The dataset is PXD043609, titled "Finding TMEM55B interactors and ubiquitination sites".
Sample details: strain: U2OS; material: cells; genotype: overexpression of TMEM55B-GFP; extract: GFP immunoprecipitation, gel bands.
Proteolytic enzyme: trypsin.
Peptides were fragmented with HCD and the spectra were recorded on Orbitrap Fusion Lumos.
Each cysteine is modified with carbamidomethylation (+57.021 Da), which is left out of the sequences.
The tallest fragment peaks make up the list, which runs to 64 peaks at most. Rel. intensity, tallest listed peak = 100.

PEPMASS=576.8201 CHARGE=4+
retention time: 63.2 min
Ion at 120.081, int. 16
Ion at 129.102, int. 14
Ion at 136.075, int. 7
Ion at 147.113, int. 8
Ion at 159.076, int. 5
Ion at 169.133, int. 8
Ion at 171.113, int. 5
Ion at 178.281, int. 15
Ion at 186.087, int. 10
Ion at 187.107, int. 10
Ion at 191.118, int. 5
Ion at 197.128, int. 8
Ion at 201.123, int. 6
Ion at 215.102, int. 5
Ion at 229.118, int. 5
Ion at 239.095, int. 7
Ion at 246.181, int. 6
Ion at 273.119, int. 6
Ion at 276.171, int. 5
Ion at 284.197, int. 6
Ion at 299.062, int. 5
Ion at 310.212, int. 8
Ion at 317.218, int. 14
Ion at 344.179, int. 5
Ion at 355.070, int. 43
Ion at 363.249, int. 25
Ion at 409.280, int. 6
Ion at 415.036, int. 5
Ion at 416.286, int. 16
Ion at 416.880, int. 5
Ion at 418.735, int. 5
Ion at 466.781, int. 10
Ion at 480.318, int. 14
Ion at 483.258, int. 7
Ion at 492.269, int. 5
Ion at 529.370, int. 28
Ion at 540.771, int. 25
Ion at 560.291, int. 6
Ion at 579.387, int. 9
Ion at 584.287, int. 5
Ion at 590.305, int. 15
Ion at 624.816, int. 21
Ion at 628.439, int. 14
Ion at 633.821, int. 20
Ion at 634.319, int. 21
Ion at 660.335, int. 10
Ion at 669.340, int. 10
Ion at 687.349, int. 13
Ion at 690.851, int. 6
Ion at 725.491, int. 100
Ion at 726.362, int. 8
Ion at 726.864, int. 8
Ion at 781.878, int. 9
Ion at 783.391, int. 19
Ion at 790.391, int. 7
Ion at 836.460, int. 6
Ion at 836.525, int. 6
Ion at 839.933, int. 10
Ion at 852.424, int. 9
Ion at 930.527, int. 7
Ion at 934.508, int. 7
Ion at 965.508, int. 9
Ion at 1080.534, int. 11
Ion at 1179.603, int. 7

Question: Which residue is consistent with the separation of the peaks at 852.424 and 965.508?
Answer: The two peaks differ by 113.084; this matches leucine or isoleucine (L/I), residue mass 113.084.

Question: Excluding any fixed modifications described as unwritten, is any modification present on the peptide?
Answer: Nope.

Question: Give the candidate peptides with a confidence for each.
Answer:
  FKDKDFALDVSANQPVLVAVK (99%)

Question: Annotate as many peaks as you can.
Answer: 147.113 [y1+ +K] | 246.181 [y2+ +V] | 317.218 [y3+ +A] | 416.286 [y4+ +V] | 529.370 [y5+ +L] | 628.439 [y6+ +V] | 725.491 [y7+ +P] | 363.249 [y7++] | 276.171 [b2+ +FK] | 634.319 [b5+ +DKD] | 852.424 [b7+ +FA] | 965.508 [b8+ +L] | 483.258 [b8++] | 1080.534 [b9+ +D] | 540.771 [b9++] | 1179.603 [b10+ +V] | 590.305 [b10++] | 633.821 [b11++ +S] | 669.340 [b12++ +A] | 726.362 [b13++ +N] | 790.391 [b14++ +Q] | 129.102 [y1-H2O+] | 836.525 [y8-NH3+] | 624.816 [b11-H2O++] | 660.335 [b12-H2O++] | 781.878 [b14-NH3++] | 159.076 [int SA] | 169.133 [int PV-CO] | 171.113 [int VA] | 186.087 [int AN] | 187.107 [int VS] | 197.128 [int PV] | 201.123 [int LD-CO] | 215.102 [int DV] | 229.118 [int LD] | 273.119 [int SAN] | 284.197 [int LVA] | 310.212 [int PVL] | 409.280 [int PVLV] | 480.318 [int PVLVA] | 579.387 [int PVLVAV] | 120.081 [F immonium] | 726.864 [b13++ isotope]

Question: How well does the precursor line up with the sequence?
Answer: The mass error is -0.5 ppm, as the calculated m/z is 576.8204.

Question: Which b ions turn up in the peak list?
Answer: b2, b5, b7, b8, b9, b10, b11, b12, b13 and b14.